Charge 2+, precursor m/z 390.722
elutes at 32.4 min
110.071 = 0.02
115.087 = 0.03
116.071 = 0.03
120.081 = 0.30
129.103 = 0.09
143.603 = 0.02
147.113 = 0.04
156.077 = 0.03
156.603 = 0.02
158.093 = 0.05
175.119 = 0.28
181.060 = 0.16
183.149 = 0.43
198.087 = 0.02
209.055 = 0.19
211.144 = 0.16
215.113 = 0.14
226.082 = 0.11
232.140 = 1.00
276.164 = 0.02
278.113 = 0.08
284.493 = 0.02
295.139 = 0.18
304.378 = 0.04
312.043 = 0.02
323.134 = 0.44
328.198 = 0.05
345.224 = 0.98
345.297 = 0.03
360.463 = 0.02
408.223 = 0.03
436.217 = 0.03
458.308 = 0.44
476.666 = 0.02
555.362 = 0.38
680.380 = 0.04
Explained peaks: 158.093 is y1-NH3 | 175.119 is y1 | 183.149 is int PL-CO | 198.087 is a2 | 209.055 is b2-NH3 | 211.144 is int PL | 215.113 is y2-NH3 | 226.082 is b2 | 232.140 is y2 | 295.139 is a3 | 323.134 is b3 | 328.198 is y3-NH3 | 345.224 is y3 | 408.223 is a4 | 436.217 is b4 | 458.308 is y4 | 555.362 is y5
Leading candidate: (-17.03)-QNPLLGR
How sure: 99%
Also possible: n/a
Modified residues: cyclisation to pyroglutamate on the N-terminus | Elemental formula: C34H57N11O10 | Share of listed intensity explained: 83% | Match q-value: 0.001 | Neutral mass: 779.429 Da

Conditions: The biological material was derived from Prorocentrum donghaiense. Conditions of this sample: material: cells (field phytoplankton); setting: coastal sea, dinoflagellate bloom area; extract: tryptic peptides, high-pH reversed-phase fraction. enzyme=trypsin. Acquisition: HCD on Q Exactive HF.